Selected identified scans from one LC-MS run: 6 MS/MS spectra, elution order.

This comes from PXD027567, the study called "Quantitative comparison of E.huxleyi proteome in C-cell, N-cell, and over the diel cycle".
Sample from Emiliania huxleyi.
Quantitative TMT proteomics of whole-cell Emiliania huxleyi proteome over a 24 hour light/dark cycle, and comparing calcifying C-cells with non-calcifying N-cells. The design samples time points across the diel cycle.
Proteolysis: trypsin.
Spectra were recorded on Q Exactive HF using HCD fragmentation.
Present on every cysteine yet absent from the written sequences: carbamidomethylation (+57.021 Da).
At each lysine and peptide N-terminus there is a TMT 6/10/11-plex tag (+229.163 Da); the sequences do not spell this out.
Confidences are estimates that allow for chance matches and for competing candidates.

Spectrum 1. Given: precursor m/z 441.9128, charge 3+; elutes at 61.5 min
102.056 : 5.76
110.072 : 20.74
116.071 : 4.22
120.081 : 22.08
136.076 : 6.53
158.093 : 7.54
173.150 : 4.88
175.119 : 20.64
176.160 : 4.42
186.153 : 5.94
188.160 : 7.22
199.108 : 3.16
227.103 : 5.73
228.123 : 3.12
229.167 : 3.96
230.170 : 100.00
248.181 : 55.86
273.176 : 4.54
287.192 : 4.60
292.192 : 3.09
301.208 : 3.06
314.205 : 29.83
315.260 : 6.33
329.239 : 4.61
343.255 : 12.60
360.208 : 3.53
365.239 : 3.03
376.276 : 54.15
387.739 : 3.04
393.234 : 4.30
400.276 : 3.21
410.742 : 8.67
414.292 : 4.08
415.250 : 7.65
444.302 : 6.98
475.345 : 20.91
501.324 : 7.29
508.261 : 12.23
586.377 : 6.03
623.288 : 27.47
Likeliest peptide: YDDPEVK (0.98)
Modified residues: only the fixed ones
Bond coverage: 5 of 6
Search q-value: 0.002
Fragment annotation:
- imm. E, 102.056
- imm. Y, 136.076
- whole tag, 230.170
- a1, 365.239
- y1, 376.276
- b1, 393.234
- y2, 475.345
- b2, 508.261
- y3-H2O, 586.377
- b3, 623.288

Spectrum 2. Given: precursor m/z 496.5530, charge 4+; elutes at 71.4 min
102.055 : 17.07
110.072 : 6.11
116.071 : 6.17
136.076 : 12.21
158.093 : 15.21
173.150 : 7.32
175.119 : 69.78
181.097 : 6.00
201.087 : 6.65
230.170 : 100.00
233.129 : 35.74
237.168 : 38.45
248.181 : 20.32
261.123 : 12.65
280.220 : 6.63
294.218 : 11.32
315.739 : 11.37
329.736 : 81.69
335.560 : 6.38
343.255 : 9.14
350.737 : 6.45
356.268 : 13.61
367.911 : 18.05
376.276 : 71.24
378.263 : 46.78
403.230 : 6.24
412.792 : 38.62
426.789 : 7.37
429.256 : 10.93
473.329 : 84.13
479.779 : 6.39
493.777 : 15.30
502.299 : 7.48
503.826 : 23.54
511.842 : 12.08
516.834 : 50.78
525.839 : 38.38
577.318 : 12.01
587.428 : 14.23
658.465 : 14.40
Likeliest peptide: KAPPPTPYAEPK (0.99)
Modified residues: only the fixed ones
Bond coverage: 7 of 11
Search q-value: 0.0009
Fragment annotation:
- imm. E, 102.055
- imm. Y, 136.076
- int. AE, 201.087
- whole tag, 230.170
- int. PY-CO, 233.129
- y2++, 237.168
- int. PY, 261.123
- b1++, 294.218
- b2++, 329.736
- y1, 376.276
- b3++, 378.263
- b4++, 426.789
- y2, 473.329
- b6-H2O++, 516.834
- b6++, 525.839
- b1, 587.428
- b2, 658.465

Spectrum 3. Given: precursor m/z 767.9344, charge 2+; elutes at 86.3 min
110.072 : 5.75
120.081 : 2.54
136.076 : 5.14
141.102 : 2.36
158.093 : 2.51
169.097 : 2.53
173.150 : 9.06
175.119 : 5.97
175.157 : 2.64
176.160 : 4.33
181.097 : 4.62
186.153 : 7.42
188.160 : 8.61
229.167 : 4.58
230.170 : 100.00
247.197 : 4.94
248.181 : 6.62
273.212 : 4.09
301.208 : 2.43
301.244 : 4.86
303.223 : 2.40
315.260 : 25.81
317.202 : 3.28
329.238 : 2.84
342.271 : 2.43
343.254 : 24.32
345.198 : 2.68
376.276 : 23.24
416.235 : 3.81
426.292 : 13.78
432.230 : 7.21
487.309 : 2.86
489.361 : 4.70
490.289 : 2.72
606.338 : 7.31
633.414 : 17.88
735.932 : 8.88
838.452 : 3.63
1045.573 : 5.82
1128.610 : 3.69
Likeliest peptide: IM[+15.9949]PAEDGSIK (0.99)
Modified residues: oxidation on M2
Bond coverage: 5 of 9
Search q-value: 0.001
Fragment annotation:
- whole tag, 230.170
- a1, 315.260
- b1, 343.254
- y1, 376.276
- b2-CH4SO, 426.292
- y2, 489.361
- b2, 490.289
- y4, 633.414
- prec-CH4SO++, 735.932
- b6-CH4SO, 838.452
- y8, 1045.573
- y9-CH4SO, 1128.610

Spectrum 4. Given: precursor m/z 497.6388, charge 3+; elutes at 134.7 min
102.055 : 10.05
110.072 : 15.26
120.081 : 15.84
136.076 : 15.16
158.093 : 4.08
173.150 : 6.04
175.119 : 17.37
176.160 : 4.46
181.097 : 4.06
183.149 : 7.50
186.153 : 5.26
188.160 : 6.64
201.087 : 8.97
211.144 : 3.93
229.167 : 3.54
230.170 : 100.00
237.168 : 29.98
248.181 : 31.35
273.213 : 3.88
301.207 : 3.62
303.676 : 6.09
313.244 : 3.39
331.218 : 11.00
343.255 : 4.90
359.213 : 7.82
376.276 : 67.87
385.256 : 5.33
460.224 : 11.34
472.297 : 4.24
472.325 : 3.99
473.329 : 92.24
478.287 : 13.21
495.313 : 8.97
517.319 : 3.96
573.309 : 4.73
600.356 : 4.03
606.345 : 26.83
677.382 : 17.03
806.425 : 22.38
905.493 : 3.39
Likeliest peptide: TFQAEVLPK (0.99)
Modified residues: only the fixed ones
Bond coverage: 8 of 8
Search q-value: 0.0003
Source protein: MAPEG family protein (EHUX00137_LOCUS33290, A0A6V2UD34)
Fragment annotation:
- imm. E, 102.055
- imm. F, 120.081
- int. LP-CO, 183.149
- int. AE, 201.087
- int. LP, 211.144
- whole tag, 230.170
- y2++, 237.168
- b1, 331.218
- y1, 376.276
- y2, 473.329
- b2, 478.287
- b3, 606.345
- b4, 677.382
- b5, 806.425
- b6, 905.493

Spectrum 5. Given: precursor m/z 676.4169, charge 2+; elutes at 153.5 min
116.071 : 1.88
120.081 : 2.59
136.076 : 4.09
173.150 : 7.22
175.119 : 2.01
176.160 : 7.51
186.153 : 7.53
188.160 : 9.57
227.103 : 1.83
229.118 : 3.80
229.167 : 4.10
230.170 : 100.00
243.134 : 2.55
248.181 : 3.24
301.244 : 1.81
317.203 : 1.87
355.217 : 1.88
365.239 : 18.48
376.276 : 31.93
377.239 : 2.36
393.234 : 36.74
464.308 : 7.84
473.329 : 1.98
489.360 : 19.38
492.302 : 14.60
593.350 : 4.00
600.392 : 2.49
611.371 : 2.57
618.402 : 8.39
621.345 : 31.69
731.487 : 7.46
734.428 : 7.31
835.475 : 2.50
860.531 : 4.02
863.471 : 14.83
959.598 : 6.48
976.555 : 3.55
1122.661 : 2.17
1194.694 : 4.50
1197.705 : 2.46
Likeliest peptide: YVELEIK (0.99)
Modified residues: only the fixed ones
Bond coverage: 6 of 6
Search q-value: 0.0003
Fragment annotation:
- imm. Y, 136.076
- int. VE, 229.118
- whole tag, 230.170
- int. EL, 243.134
- a1, 365.239
- y1, 376.276
- b1, 393.234
- a2, 464.308
- y2, 489.360
- b2, 492.302
- a3, 593.350
- y3-H2O, 600.392
- y3, 618.402
- b3, 621.345
- y4, 731.487
- b4, 734.428
- a5, 835.475
- y5, 860.531
- b5, 863.471
- y6, 959.598
- b6, 976.555

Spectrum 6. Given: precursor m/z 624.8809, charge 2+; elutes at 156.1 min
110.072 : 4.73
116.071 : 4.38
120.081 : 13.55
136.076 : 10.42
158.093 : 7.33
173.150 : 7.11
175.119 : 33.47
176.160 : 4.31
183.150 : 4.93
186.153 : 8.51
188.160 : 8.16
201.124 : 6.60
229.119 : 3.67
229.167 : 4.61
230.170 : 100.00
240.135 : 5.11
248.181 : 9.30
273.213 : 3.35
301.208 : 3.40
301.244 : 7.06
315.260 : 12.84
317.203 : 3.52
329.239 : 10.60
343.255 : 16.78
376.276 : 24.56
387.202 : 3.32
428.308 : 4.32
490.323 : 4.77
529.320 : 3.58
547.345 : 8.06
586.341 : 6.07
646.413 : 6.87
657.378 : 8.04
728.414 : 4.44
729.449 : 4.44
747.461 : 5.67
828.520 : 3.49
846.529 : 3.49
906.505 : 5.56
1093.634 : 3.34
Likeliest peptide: LFGVTVVER (0.99)
Modified residues: only the fixed ones
Bond coverage: 7 of 8
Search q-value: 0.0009
Fragment annotation:
- imm. F, 120.081
- y1-NH3, 158.093
- y1, 175.119
- whole tag, 230.170
- a1, 315.260
- b1, 343.255
- b2, 490.323
- b3, 547.345
- b4, 646.413
- b5-H2O, 729.449
- b5, 747.461
- b6-H2O, 828.520
- b6, 846.529
- y8, 906.505